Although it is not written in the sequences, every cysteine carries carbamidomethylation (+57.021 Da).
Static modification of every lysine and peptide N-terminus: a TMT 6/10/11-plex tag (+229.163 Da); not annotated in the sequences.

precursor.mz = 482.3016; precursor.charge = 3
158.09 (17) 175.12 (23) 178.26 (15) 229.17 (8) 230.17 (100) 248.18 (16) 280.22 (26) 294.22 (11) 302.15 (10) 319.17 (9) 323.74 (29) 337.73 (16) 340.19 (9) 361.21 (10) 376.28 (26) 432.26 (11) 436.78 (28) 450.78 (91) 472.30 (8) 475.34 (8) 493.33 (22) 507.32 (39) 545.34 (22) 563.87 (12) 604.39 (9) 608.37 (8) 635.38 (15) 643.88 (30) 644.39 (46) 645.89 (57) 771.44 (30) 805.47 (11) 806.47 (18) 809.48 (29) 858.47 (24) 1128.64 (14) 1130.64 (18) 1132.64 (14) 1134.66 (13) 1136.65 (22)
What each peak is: 175.12 [y_1]; 319.17 [y_3]; 432.26 [y_4]; 545.34 [y_5]; 771.44 [y_7]; 858.47 [y_8]; 294.22 [b_1 2+]; 337.73 [b_2 2+]; 450.78 [b_4 2+]; 507.32 [b_5 2+]; 563.87 [b_6 2+]; 158.09 [y_1-NH3]; 302.15 [y_3-NH3]; 340.19 [int. PEI]; 230.17 [intact tag]
Leading candidate: KSPEIISGR
Assignment confidence: almost certain
Modified residues: only the fixed ones
Molecular formula: C58[13C]8H115N15[15N]2O18
Precursor mass error: +1.0 ppm
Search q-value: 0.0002
Residues whose order the peaks leave open: P3-E4, S7-G8

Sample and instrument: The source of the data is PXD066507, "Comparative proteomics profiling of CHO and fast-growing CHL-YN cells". Taxonomy: Cricetulus griseus. Recorded for this sample: tmt channels: CHO-K1-IgG cells, CHL-YN-IgG cells, lung tissue (triplicates); fraction: 12. Enzyme: trypsin. Acquisition: HCD on Orbitrap Fusion Lumos.